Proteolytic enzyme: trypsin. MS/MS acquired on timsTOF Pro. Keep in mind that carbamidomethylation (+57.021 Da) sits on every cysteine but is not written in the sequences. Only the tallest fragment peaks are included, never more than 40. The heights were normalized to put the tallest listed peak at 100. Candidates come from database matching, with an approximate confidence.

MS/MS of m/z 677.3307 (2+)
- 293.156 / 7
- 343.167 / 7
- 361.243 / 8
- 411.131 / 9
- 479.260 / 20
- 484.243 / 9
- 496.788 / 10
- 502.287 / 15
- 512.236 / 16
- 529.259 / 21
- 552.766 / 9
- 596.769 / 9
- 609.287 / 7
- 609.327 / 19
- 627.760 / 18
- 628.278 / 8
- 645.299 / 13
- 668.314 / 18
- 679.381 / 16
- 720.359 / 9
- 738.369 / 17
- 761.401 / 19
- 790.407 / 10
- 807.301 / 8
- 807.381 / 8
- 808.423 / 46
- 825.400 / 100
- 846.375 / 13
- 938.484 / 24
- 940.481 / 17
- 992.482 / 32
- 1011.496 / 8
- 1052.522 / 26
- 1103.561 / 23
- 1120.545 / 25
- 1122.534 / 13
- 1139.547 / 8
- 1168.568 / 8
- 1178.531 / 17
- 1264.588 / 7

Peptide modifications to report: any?
Yes, it has oxidation on M9.

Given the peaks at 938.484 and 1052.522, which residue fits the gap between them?
The two peaks differ by 114.038; this matches asparagine (N), residue mass 114.043.

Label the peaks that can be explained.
{"361.243": "y3 +LTK", "609.327": "y5 +TM[Oxidation]", "738.369": "y6 +E", "825.400": "y7 +S", "938.484": "y8 +L", "1052.522": "y9 +N", "529.259": "b5", "846.375": "b8 +SET", "720.359": "y6-H2O", "761.401": "y7-CH4SO", "807.381": "y7-H2O", "1103.561": "y10-CH4SO", "512.236": "b5-NH3"}

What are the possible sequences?
SVDNLSETM[Oxidation]LTK
Match probability: 0.99
Other contenders: n/a

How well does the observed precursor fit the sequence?
The deviation from the calculated m/z of 677.3319 is -1.8 ppm.

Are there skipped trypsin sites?
No missed sites.

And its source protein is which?
Complement component 8, gamma polypeptide (c8g, A0A8D0CQZ6, Sander lucioperca), residues 170 to 181.